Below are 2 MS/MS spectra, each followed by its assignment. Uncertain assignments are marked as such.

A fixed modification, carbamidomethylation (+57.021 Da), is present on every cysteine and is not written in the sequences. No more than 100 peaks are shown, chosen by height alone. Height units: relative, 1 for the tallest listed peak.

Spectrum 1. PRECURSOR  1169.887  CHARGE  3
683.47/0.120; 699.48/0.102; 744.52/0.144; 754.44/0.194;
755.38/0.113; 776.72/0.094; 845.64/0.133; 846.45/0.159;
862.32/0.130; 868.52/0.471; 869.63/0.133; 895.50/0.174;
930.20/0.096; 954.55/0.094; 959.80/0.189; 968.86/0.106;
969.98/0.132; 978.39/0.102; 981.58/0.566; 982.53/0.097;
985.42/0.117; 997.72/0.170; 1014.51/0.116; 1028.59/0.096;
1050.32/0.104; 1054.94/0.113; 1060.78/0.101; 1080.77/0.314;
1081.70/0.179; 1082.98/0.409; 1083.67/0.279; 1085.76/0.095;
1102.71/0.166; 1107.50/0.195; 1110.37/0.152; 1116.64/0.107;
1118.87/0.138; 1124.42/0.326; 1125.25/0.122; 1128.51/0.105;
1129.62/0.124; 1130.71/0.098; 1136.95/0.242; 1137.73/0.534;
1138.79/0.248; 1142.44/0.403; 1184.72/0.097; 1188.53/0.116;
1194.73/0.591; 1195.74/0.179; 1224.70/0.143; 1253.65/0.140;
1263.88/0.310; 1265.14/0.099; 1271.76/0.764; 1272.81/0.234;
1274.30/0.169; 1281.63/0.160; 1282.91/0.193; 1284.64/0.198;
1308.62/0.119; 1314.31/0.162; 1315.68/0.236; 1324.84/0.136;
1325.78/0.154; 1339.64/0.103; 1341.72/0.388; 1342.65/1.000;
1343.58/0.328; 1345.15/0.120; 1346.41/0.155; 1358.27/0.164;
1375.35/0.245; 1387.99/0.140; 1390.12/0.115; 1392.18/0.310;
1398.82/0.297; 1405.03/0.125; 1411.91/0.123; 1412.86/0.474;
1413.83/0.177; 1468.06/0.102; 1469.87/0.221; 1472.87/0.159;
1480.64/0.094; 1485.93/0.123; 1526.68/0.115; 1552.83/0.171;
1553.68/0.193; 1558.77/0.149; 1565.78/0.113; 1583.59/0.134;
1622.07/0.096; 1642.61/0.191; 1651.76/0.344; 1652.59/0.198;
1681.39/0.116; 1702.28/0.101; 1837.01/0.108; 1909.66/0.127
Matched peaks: 683.47 (y5) | 754.44 (y6 +A) | 868.52 (y7 +N) | 981.58 (y8 +L) | 1080.77 (y9 +V) | 1137.73 (y10 +G) | 1194.73 (y11 +G) | 1341.72 (y12 +F) | 1398.82 (y13 +G) | 1469.87 (y14 +A) | 1082.98 (y21²⁺) | 1118.87 (y22²⁺ +A) | 1387.99 (y26²⁺) | 846.45 (b8) | 1124.42 (b10 +DY) | 1271.76 (b11 +F) | 1342.65 (b12 +A) | 1552.83 (b14 +PI) | 1651.76 (b15 +V) | 1263.88 (b25²⁺) | 1412.86 (b28²⁺ +LNA) | 1558.77 (b30²⁺ +YE) | 1107.50 (b10-NH3) | 1253.65 (b11-H2O) | 755.38 (y6+i) | 869.63 (y7+i) | 982.53 (y8+i) | 1081.70 (y9+i) | 1125.25 (b10+i) | 1138.79 (y10+i) | 1195.74 (y11+i) | 1272.81 (b11+i) | 1343.58 (b12+i) | 1652.59 (b15+i)
Potential peptides: {"NPGDEGYIDYFAPIVADAEAGFGGVLNAYELMK as its M+1 isotope": "99%"}
Formula: C160H232N36O51S | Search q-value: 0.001 | Measured neutral mass: 3506.639 Da (M+1 peak) | Order not shown by the fragments: N1-Y7, D9-Y10, P13-I14, A16-E19, Y29-E30, L31-K33

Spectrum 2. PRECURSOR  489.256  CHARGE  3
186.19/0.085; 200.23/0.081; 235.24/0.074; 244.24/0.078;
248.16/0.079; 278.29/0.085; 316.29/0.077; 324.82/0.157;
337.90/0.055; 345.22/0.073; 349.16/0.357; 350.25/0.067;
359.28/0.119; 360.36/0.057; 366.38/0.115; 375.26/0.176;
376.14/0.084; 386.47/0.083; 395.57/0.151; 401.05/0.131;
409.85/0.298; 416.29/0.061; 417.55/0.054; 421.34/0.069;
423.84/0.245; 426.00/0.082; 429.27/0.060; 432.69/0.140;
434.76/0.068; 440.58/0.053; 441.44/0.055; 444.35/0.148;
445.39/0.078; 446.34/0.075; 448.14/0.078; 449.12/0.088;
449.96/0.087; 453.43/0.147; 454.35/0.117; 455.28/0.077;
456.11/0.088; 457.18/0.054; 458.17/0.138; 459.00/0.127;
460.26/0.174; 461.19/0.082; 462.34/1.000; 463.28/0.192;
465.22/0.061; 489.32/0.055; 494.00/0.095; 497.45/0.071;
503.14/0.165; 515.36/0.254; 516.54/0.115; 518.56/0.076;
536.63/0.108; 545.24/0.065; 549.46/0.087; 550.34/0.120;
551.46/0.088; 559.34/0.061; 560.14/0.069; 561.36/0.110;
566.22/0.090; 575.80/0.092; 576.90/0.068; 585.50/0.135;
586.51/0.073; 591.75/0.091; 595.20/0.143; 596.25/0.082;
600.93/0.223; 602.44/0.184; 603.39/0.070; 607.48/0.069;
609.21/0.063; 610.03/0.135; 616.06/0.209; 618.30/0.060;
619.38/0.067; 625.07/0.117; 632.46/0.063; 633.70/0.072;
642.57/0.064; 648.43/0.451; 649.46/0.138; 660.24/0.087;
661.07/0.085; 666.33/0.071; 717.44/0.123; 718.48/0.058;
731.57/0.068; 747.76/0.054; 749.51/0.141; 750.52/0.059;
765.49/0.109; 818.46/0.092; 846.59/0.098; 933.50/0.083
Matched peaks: 248.16 (y2 +TK) | 349.16 (y3 +T) | 462.34 (y4 +I) | 648.43 (y5 +W) | 749.51 (y6 +T) | 375.26 (y6²⁺) | 432.69 (y7²⁺ +D) | 200.23 (b2 +AK) | 515.36 (b5 +E[Methyl]AT) | 602.44 (b6 +S) | 717.44 (b7 +D) | 359.28 (b7²⁺) | 818.46 (b8 +T) | 409.85 (b8²⁺) | 559.34 (b10²⁺ +WI) | 610.03 (b11²⁺ +T) | 444.35 (y4-H2O) | 463.28 (y4+i) | 516.54 (b5+i) | 603.39 (b6+i) | 649.46 (y5+i) | 718.48 (b7+i) | 750.52 (y6+i)
Potential peptides: {"AKE[Methyl]ATSDTWITTK": "80%", "AK[Methyl]EATSDTWITTK": "5%"}
Measured neutral mass: 1464.746 Da

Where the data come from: enzyme=trypsin. Fragment masses are of low resolution, good to about 0.5 m/z.